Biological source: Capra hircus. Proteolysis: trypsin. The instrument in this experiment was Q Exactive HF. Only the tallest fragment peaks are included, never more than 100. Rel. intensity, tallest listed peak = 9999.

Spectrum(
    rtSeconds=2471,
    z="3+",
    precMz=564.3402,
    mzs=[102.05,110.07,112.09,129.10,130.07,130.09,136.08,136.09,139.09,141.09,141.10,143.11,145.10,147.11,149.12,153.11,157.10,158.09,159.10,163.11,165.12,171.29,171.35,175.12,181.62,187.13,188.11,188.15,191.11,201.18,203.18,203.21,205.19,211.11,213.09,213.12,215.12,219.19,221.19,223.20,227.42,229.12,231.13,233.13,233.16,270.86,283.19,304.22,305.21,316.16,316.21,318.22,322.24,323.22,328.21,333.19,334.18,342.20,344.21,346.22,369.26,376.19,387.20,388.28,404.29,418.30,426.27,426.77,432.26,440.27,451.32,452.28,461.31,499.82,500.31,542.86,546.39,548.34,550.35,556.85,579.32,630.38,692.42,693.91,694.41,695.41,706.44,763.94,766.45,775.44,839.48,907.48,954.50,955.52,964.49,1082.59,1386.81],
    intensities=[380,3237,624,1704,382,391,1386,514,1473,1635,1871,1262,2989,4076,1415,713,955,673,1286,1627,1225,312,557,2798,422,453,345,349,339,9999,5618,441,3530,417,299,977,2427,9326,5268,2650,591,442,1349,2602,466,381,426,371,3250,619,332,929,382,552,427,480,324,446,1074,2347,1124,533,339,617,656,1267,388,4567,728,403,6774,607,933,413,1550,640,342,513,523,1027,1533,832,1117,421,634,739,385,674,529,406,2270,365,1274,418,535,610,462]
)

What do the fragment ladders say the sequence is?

In neutral form, the 3+ precursor at m/z 564.3402 has a mass of 1689.999 Da.

y-ion series, C-terminus onward, starting at 19.018 (water plus a proton):
y1 175.12: +156.10 = R
y3 333.19: +158.07 = maybe A + S, or G + T; order not shown
y4 432.26: +99.07 = V
y5 579.32: +147.06 = F
y6 692.42: +113.10 = L/I
y7 839.48: +147.06 = F
y8 954.50: +115.02 = D
Mass difference, last y ion to MH+: 736.51 = K(+304.21) with the terminal +304.21

These singly charged ions give only part of the sequence: [iTRAQ8plex]-K[iTRAQ8plex]DFLFV<158.07>R. Leu and Ile weigh the same, so both are written L.

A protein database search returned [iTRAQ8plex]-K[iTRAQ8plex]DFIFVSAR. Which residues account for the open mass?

Gap 158.07 -> SA (158.069)
Its calculated mass is 1690.003 Da, and the precursor gives 1689.999.

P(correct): 99%
Annotated peaks:
ion	m/z
y1	175.12
y3	333.19
y4	432.26
y5	579.32
y6	692.42
y7	839.48
y8	954.50
b1^2	369.26
b2^2	426.77
b3^2	500.31
b4^2	556.85
b5^2	630.38
y1-17	158.09
y3-17	316.16
b4-17^2	548.34
immonium R-17	112.09